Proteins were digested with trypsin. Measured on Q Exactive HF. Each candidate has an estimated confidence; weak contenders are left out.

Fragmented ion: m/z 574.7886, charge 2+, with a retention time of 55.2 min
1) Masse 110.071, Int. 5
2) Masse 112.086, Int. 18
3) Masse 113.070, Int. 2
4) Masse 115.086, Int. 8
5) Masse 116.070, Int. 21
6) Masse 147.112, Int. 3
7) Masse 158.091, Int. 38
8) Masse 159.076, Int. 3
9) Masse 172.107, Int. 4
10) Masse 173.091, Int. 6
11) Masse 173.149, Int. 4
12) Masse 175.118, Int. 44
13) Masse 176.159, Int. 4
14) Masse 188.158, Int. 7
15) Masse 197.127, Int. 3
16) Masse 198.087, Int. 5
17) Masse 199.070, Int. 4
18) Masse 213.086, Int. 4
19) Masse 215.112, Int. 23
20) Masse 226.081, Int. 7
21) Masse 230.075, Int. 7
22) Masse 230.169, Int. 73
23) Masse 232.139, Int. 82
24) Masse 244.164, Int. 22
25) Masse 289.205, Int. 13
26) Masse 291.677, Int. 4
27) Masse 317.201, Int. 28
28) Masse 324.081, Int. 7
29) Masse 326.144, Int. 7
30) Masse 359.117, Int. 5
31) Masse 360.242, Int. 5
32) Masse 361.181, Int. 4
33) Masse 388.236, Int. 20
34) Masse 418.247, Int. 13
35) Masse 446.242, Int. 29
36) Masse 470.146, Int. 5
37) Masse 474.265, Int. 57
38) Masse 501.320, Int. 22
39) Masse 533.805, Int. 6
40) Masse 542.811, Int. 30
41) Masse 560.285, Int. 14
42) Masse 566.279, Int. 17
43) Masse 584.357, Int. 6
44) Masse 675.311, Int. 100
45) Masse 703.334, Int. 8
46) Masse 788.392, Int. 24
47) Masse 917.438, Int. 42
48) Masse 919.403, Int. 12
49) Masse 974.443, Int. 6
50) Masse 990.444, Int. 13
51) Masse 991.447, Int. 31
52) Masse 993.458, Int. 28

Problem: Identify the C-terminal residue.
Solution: Arginine (R).

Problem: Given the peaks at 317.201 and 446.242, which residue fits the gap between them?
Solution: gap=129.041; residue=glutamate (E); residue mass=129.043

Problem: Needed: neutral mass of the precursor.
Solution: First m/z − 1.00728, then × 2: 1147.563 Da.

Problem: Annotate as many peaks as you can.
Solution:
175.12 y1
232.14 y2
361.18 y3
474.27 y4
703.33 y6
317.20 b1
446.24 b2
560.29 b3
675.31 b4
788.39 b5
917.44 b6
158.09 y1-17
215.11 y2-17
289.21 a1
418.25 a2
566.28 precursor-17^2
230.08 ND internal
359.12 END internal
112.09 imm. R-17
230.17 whole tag

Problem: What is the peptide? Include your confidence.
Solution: [TMT6plex]-SENDLEGR (99%)

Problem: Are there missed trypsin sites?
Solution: Missed cleavages: none.

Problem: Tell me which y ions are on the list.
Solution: y1, y2, y3, y4 and y6.

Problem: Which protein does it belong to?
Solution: 1-phosphatidylinositol 4,5-bisphosphate phosphodiesterase beta-4 (Plcb4, Q9QW07, Rattus norvegicus), residues 89 to 96 (not unique: other genes encoding it, 2).